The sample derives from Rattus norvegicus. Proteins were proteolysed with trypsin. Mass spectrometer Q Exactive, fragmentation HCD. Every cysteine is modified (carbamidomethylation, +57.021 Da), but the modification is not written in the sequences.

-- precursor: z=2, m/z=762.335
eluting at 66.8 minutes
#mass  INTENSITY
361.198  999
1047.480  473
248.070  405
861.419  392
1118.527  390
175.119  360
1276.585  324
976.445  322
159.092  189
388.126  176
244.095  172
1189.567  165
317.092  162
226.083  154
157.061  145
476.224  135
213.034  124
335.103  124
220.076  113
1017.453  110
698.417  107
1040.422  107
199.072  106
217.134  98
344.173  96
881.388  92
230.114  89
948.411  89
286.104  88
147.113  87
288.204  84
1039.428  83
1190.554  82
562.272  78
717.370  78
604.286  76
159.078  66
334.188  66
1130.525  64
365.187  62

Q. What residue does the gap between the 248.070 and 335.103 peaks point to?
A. The step is 87.033; serine (S) has residue mass 87.032 and matches it.

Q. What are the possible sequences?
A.
* SCSAAADGSLQWDR 95%

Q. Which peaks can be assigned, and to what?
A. 1047.480 y9, 248.070 b2, 861.419 y7, 1118.527 y10, 175.119 y1, 1276.585 y12, 976.445 y8, 159.092 W immonium, 388.126 b4-H2O, 244.095 int ADG, 1189.567 y11, 317.092 b3-H2O, 476.224 y3, 335.103 b3, 220.076 a2, 230.114 int SAA, 717.370 y5, 604.286 y4, 159.078 int SA

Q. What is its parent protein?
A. RUS family member 1 (Rusf1, Q499P8), residues 23 to 36; number of other genes with the same peptide: 1.

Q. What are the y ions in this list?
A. y1, y3, y4, y5, y7, y8, y9, y10, y11 and y12.